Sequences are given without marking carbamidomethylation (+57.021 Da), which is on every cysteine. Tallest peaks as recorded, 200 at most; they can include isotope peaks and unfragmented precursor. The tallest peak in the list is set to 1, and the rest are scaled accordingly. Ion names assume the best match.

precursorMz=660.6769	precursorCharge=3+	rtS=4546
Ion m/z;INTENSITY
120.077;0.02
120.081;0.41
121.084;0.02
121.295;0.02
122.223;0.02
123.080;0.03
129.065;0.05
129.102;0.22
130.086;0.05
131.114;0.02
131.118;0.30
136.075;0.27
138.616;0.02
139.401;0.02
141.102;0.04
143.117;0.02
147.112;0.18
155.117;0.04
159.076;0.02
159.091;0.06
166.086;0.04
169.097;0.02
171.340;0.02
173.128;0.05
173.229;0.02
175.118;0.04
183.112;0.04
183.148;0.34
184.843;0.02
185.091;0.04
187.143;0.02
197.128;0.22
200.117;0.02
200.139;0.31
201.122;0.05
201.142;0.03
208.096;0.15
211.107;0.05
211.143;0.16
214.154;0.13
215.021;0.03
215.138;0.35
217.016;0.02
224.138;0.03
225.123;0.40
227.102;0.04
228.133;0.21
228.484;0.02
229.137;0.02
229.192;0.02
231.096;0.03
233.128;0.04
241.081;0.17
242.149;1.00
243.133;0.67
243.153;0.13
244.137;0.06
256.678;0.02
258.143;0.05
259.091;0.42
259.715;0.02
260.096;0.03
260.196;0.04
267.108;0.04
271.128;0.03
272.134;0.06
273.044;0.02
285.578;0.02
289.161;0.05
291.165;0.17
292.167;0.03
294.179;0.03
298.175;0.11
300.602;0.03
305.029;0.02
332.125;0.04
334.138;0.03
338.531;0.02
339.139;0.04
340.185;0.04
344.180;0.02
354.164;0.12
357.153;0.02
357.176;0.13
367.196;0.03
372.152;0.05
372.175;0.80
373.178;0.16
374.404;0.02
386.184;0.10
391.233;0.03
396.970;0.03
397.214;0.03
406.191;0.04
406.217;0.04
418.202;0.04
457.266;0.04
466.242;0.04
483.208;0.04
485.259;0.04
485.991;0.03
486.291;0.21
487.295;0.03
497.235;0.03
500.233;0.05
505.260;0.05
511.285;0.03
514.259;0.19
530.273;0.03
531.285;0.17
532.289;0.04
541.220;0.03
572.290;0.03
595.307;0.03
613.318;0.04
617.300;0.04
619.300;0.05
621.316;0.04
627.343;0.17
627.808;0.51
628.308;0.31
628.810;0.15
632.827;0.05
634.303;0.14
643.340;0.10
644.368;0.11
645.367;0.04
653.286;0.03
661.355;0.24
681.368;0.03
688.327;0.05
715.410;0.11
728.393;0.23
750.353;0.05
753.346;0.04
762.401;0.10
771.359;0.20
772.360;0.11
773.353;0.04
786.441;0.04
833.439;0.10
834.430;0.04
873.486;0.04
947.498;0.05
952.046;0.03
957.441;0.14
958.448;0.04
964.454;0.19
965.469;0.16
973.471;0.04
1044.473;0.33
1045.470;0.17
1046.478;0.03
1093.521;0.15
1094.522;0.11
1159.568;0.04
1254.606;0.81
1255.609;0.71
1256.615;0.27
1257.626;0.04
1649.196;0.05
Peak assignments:
y1 147.112
y3 291.165
y4 406.191
y5 505.260
y6 634.303
y7 771.359
y7 2+ 386.184
y8 957.441
y9 1044.473
y11 1254.606
y11 2+ 627.808
b2 242.149
b5 613.318
y1-H2O 129.102
y1-NH3 130.086
y7-H2O 753.346
b2-H2O 224.138
b2-NH3 225.123
b5-H2O 595.307
a2 214.154
PIS internal 298.175
EIP internal 340.185
IEE-H2O internal 354.164
IEE internal 372.175
IEEI internal 485.259
QIEE internal 500.233
PISWH internal 621.316
PISWHE internal 750.353
immonium W 159.091
b2 isotope 243.153
y3 isotope 292.167
IEE internal isotope 373.178
y11 2+ isotope 628.308
y11 2+ 2nd isotope 628.810
y7 isotope 772.360
y8 isotope 958.448
y9 isotope 1045.470
y9 2nd isotope 1046.478
y11 isotope 1255.609
y11 2nd isotope 1256.615
y11 3rd isotope 1257.626
Interpretation: IQIEEIPISWHEVDGSK
Est. probability: 0.99
Precursor error: +4.5 ppm
Explained intensity: 46%
Backbone bonds with an ion: 11 of 16
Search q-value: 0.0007
Source protein: Dolichyl-phosphate beta-glucosyltransferase (ALG5, P40350)
Taxon: Saccharomyces cerevisiae
Measured neutral mass: 1979.009 Da
Residues the ladder does not order: I1-Q2, I3-E5, P7-I8, G15-S16

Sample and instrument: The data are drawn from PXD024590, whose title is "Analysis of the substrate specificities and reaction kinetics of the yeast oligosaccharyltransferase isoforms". Taxonomy: Saccharomyces cerevisiae. Digested with trypsin. Instrument: Q Exactive (fragmentation by HCD).